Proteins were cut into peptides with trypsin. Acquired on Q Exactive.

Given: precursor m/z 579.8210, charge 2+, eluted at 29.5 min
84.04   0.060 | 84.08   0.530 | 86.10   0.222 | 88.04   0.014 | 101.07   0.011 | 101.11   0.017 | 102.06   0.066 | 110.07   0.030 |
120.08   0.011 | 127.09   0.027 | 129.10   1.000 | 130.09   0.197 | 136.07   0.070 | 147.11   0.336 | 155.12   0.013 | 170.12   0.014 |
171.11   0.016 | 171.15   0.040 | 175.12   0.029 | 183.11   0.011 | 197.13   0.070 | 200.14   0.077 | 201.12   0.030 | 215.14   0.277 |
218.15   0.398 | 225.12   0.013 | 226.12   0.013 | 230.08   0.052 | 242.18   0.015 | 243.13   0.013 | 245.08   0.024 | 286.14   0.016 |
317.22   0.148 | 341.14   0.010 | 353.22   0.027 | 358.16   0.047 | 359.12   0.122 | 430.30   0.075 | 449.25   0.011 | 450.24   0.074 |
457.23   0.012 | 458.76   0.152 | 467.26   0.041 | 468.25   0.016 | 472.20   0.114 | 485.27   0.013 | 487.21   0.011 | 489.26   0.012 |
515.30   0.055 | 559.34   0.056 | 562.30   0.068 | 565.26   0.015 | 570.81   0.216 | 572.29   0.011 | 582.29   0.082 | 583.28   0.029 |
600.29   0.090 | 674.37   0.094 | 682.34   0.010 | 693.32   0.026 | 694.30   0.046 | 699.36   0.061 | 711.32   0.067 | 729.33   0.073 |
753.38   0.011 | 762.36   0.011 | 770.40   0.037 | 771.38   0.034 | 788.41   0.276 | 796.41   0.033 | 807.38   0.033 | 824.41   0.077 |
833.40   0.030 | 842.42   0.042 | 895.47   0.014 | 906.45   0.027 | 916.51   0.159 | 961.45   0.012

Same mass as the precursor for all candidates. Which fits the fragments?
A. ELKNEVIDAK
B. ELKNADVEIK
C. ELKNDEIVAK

Choose C, ELKNDEIVAK. How many b and y ions does each candidate match? 9 for A, 9 for B and 15 for C.

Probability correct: 99%
Peak labels:
y(1): 147.11
y(2): 218.15
y(3): 317.22
y(4): 430.30
y(5): 559.34
y(6): 674.37
y(7): 788.41
y(8): 916.51
y(8) 2+: 458.76
y(9) 2+: 515.30
b(2): 243.13
b(4): 485.27
b(5): 600.29
b(6): 729.33
b(7): 842.42
y(1)-H2O: 129.10
y(1)-NH3: 130.09
y(2)-H2O: 200.14
y(2)-NH3: 201.12
y(7)-H2O: 770.40
y(7)-NH3: 771.38
y(8)-NH3 2+: 450.24
b(2)-H2O: 225.12
b(3)-H2O: 353.22
b(4)-H2O: 467.26
b(5)-H2O: 582.29
b(6)-H2O: 711.32
b(7)-H2O: 824.41
a(1): 102.06
a(2): 215.14
prec-H2O 2+: 570.81
VA internal: 171.11
ND internal: 230.08
LK internal: 242.18
DE internal: 245.08
NDE internal: 359.12
DEIV internal: 457.23
NDEI internal: 472.20
KNDE internal: 487.21
immonium E-H2O: 84.04
immonium K-NH3: 84.08
immonium L/I: 86.10
immonium D: 88.04
immonium K: 101.11